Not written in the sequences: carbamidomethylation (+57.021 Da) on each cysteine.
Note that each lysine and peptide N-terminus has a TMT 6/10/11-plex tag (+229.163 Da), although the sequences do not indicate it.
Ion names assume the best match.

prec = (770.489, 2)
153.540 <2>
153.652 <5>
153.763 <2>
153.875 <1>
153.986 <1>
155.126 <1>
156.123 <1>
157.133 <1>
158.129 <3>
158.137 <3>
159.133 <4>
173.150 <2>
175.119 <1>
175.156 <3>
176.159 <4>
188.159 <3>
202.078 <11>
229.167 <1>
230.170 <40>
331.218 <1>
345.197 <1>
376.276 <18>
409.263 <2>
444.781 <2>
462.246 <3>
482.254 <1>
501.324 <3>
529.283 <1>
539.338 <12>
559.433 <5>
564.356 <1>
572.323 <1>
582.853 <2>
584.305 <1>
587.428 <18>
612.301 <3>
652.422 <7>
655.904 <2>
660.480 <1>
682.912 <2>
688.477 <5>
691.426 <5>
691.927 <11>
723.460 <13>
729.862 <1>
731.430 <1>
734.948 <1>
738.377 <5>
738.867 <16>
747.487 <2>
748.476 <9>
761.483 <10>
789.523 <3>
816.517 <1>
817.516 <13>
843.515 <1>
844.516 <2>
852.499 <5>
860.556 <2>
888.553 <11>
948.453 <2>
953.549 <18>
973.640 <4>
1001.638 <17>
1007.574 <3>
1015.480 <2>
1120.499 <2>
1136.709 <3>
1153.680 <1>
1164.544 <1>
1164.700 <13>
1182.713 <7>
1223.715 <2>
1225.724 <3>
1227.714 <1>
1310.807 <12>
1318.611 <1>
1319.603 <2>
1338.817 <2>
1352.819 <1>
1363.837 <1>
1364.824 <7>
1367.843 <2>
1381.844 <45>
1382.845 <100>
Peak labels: 376.276: y1, 539.338: y2, 652.422: y3, 723.460: y4, 852.499: y5, 953.549: y6, 587.428: b1, 688.477: b2, 817.516: b3, 888.553: b4, 444.781: b4²⁺, 1001.638: b5, 501.324: b5²⁺, 1164.700: b6, 582.853: b6²⁺, 559.433: a1, 660.480: a2, 789.523: a3, 860.556: a4, 973.640: a5, 1136.709: a6, 761.483: parent-H2O²⁺, 230.170: tag ion
Match: KTEALYK
Assignment confidence: confident
Calculated mass: 1538.9641 Da | Explained intensity: 41% | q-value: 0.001 | Protein match: DNA-directed RNA polymerase subunit beta (rpoB, A0A1Z3W4T4) | Position in protein: 50-56 | Order not shown by the fragments: none

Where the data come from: Derived from Chryseobacterium sp. P567. Recorded for this sample: strain: WX1; material: cells; time: 24 h; medium: doxycycline degradation medium. Digestion of the proteins employed trypsin. Mass spectrometer: Orbitrap Exploris 480. Fragmentation method: HCD.